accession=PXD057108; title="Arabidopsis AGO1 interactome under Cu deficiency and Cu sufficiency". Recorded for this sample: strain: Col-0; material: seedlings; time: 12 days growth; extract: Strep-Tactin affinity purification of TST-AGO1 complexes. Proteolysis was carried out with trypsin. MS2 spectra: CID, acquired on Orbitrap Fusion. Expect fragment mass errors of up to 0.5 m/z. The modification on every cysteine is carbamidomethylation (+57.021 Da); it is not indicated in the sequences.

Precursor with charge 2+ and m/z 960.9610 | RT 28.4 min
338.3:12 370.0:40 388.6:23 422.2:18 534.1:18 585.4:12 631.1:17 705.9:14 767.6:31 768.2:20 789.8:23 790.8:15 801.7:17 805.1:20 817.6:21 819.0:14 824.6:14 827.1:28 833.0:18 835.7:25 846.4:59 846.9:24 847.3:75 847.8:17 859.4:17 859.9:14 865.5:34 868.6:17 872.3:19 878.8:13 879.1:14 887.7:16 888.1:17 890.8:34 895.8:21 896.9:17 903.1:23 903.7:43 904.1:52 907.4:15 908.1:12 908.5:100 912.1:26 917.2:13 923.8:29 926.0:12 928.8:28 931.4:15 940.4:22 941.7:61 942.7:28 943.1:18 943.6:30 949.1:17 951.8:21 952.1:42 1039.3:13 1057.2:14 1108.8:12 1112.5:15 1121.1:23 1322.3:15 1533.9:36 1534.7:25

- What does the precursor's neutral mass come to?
  1919.907 Da. Working: subtract the proton mass 1.00728 from the m/z, then multiply by 2.

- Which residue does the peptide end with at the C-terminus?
  K, that is, lysine.

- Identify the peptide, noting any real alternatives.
  SYHPDVNKDAGAEDKFK - secure, 99%

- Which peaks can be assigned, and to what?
  941.7	b8
952.1	p-H2O++
1533.9	y14
865.5	y8
767.6	y14++
942.7	b8 13C
1534.7	y14 13C
422.2	y3
1108.8	y10

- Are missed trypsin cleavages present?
  After K8 and K15; 2 in total.

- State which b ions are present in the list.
  b8.